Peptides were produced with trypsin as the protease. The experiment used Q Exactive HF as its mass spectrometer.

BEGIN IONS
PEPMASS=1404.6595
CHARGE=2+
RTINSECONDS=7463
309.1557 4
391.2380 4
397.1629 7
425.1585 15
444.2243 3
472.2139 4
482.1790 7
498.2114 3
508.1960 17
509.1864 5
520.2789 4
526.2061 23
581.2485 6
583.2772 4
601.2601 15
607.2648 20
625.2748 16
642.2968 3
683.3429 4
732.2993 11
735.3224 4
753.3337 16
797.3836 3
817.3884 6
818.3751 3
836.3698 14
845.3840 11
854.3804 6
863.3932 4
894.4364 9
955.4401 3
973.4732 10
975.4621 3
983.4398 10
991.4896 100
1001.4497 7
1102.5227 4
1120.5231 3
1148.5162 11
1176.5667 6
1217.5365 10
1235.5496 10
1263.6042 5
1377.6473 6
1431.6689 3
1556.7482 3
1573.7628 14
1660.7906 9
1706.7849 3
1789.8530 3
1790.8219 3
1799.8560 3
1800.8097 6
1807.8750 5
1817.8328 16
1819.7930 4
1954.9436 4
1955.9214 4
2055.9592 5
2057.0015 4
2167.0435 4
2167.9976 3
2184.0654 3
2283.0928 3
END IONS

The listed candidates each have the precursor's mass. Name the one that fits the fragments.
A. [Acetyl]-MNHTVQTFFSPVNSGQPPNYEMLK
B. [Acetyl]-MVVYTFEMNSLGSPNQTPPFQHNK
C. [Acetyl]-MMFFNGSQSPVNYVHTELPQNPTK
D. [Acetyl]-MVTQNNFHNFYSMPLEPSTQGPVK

[Acetyl]-MNHTVQTFFSPVNSGQPPNYEMLK, option A.

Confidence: high
Identified fragments:
- int(PPN), 309.1557
- y3, 391.2380
- a3, 397.1629
- b3, 425.1585
- a4, 498.2114
- b4-18, 508.1960
- y4, 520.2789
- b4, 526.2061
- int(PPNYE), 601.2601
- b5-18, 607.2648
- b5, 625.2748
- y5, 683.3429
- int(PPNYEM), 732.2993
- b6-18, 735.3224
- b6, 753.3337
- y6, 797.3836
- b7-18, 836.3698
- b15(2+), 845.3840
- b7, 854.3804
- y7, 894.4364
- y8-18, 973.4732
- b8-18, 983.4398
- y8, 991.4896
- b8, 1001.4497
- y9-17, 1102.5227
- a9, 1120.5231
- b9, 1148.5162
- y10, 1176.5667
- b10-18, 1217.5365
- b10, 1235.5496
- y11, 1263.6042
- y12, 1377.6473
- b12, 1431.6689
- y14-17, 1556.7482
- y14, 1573.7628
- y15, 1660.7906
- y16-18, 1789.8530
- y16-17, 1790.8219
- b16-17, 1800.8097
- y16, 1807.8750
- b16, 1817.8328
- y17, 1954.9436
- y18, 2055.9592
- y20, 2283.0928